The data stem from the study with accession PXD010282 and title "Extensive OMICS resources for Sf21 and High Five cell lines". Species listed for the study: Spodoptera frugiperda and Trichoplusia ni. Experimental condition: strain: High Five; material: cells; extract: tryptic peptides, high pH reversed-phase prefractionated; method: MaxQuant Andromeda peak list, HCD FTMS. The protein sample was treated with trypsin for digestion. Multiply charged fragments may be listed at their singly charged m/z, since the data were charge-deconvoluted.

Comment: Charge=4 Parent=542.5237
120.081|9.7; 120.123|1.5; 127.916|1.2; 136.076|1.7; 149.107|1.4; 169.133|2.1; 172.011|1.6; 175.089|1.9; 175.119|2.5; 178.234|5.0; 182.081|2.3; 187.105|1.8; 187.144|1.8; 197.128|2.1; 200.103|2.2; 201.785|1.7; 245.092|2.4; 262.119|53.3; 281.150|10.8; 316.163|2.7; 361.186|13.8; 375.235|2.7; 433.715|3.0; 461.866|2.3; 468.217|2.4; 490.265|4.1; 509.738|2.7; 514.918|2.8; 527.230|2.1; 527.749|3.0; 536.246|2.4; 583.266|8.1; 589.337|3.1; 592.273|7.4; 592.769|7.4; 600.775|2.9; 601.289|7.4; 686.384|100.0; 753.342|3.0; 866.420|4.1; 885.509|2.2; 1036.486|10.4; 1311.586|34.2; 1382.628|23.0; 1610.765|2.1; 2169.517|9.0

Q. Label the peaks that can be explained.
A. 175.12 = y1, 375.24 = y3, 490.27 = y4, 589.34 = y5, 686.38 = y6, 753.34 = b6, 866.42 = b7, 433.72 = b7 2+, 527.75 = b9 2+, 592.27 = b10 2+, 1311.59 = b11, 1382.63 = b12, 468.22 = b8-H2O 2+, 1036.49 = b9-H2O, 583.27 = b10-H2O 2+, 169.13 = int VP-CO, 197.13 = int VP, 200.10 = int QA

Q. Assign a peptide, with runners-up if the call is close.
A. HRTDNEISTEQAVPVDSLR
Certainty: 0.99

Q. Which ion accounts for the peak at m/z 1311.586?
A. Ion b11 is the peak at m/z 1311.586: the first 11 residues (HRTDNEISTEQ), charge 1+.